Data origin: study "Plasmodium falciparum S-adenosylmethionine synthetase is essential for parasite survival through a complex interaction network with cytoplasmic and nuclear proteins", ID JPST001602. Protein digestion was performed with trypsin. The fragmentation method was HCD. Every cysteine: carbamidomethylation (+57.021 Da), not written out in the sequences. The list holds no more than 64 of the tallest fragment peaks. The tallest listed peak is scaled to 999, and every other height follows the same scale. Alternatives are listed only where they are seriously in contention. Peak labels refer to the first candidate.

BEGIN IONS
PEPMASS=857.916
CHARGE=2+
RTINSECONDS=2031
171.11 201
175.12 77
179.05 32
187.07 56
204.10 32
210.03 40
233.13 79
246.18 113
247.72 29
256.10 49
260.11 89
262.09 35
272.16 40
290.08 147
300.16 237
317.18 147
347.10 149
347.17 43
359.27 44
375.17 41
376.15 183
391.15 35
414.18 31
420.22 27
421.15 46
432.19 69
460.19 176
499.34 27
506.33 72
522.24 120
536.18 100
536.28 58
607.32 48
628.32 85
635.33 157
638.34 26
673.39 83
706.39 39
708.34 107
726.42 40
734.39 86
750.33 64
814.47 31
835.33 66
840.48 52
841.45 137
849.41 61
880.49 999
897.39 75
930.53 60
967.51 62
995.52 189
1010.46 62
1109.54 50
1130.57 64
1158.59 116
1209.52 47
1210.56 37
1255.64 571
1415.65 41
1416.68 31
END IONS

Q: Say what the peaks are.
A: y2 at 246.18; y3 at 359.27; y4 at 506.33; y6 at 726.42; y8 at 880.49; y9 at 995.52; y10 at 1158.59; y11 at 1255.64; y11++ at 628.32; y12++ at 708.34; b2 at 171.11; b3 at 300.16; b4 at 460.19; b7 at 835.33; a3 at 272.16; a4 at 432.19; internal GE at 187.07; internal EC-CO at 262.09; internal EC at 290.08; internal GEC at 347.10; internal PGGY at 375.17; internal PYD at 376.15; internal CPY at 421.15; internal PGGYF at 522.24; internal CPYD at 536.18

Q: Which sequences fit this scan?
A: LGECPYDPGGYFIVK
Match confidence: 99%